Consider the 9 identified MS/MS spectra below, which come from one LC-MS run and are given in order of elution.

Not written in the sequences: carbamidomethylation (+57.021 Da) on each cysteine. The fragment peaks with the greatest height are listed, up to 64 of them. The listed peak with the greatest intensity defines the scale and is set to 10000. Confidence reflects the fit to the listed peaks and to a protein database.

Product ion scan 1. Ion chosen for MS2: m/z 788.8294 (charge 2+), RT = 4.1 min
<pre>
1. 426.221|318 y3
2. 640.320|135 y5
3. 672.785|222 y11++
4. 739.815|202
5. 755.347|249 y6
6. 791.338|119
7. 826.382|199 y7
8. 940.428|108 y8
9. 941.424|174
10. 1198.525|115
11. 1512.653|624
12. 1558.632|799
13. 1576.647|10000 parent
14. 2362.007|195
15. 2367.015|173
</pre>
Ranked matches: {"TMM(+15.99)EQNADDVHNR": 0.85}

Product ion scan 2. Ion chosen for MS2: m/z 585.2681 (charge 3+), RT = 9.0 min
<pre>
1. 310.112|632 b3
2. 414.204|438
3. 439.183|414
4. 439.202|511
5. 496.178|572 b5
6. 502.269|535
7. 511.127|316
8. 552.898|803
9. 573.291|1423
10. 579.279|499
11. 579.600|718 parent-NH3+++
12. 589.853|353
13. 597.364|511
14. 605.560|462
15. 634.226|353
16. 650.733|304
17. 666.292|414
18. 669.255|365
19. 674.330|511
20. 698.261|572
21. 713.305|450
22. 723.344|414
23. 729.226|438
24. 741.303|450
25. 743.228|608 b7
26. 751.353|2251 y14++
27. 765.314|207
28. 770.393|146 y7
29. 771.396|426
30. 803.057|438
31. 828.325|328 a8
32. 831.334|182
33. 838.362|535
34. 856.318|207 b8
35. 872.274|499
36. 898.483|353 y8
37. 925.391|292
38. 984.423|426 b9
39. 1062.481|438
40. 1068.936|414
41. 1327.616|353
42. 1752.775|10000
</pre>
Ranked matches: {"DHGGESCIKPGPENTR": 0.90}

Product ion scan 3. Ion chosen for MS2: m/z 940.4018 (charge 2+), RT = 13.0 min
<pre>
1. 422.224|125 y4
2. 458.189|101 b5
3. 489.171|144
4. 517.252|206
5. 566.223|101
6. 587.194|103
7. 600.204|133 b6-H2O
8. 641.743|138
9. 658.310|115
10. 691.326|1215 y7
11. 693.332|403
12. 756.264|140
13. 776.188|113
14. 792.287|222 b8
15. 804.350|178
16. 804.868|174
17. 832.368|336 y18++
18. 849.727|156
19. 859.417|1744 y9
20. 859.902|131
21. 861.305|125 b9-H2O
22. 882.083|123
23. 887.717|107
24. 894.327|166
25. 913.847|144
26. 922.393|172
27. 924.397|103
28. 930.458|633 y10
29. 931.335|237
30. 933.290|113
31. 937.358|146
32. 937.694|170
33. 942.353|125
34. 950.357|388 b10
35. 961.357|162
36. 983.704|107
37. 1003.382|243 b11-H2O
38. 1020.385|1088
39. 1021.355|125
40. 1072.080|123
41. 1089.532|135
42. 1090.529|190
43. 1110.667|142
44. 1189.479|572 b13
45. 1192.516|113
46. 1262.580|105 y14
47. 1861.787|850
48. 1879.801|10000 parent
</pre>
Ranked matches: {"DTGPSCSSSAAPAPGDTSSK": 0.90}

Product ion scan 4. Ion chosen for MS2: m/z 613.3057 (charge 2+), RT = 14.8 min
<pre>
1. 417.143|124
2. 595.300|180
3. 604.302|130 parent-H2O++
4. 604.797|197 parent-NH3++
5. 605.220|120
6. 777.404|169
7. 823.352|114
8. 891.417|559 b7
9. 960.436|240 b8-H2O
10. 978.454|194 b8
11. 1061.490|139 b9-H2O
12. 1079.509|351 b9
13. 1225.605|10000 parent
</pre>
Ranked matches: {"RLVEDYDSTK": 0.90}

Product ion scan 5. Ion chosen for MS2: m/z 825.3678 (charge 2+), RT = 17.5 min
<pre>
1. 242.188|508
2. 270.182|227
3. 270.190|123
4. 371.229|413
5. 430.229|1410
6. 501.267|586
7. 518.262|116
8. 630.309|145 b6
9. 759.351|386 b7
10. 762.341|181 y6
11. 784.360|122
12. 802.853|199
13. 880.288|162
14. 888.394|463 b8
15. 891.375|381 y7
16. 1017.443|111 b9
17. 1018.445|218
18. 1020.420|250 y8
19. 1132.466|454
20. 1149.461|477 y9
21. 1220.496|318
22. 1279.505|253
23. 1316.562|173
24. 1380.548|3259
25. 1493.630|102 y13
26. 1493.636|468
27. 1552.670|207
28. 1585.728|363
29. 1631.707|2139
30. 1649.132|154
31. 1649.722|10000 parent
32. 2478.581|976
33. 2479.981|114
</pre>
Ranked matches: {"RGSSLEEEEAEEER": 0.90}

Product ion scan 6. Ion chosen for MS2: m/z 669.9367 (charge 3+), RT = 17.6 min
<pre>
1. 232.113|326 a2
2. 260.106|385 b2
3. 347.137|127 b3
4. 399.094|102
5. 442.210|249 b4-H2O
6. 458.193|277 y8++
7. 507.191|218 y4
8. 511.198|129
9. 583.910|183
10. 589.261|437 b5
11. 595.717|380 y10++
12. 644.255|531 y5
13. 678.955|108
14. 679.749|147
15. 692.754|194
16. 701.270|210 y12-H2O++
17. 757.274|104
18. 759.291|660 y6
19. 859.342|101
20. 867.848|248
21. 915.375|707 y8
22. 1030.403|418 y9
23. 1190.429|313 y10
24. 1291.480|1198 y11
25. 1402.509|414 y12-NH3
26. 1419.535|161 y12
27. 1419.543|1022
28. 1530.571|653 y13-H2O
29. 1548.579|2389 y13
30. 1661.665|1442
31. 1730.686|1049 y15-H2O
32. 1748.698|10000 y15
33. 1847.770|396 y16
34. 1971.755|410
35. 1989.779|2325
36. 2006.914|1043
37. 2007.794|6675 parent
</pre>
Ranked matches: {"CVSLEQTCDGVDHCGDR": 0.99}

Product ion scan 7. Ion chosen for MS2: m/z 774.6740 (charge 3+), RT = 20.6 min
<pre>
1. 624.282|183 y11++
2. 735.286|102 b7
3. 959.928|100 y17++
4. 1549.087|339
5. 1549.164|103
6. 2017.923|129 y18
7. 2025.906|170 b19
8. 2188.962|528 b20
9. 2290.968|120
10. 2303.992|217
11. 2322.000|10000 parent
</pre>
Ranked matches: {"GSCVEAMKPDSKPDGLSEHYD": 0.90}

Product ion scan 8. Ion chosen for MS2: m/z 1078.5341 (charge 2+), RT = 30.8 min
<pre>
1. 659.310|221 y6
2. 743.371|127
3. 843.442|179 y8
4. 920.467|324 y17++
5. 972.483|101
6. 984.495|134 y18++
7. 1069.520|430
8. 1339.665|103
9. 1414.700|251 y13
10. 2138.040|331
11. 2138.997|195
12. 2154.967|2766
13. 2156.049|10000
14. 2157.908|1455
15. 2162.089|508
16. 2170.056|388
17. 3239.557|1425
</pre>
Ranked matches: {"STQPNTLTDINQALGTDNPR": 0.90}

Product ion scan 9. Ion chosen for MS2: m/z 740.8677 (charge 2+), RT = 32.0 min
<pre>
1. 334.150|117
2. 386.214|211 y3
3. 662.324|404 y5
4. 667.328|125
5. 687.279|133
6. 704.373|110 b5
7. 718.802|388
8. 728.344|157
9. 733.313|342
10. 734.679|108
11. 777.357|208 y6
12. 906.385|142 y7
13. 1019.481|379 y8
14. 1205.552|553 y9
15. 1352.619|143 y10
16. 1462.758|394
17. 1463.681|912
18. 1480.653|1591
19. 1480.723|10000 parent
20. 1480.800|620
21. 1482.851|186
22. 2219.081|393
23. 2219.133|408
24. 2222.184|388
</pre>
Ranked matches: {"KFWIEDFEPNR": 0.90}

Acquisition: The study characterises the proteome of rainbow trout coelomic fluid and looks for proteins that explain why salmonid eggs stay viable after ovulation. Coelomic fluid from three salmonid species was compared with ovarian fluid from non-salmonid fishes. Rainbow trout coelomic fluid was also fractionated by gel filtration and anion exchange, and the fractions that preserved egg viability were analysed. Sample details: organism: Oncorhynchus mykiss. Cleavage enzyme: trypsin. Instrument used: timsTOF Pro.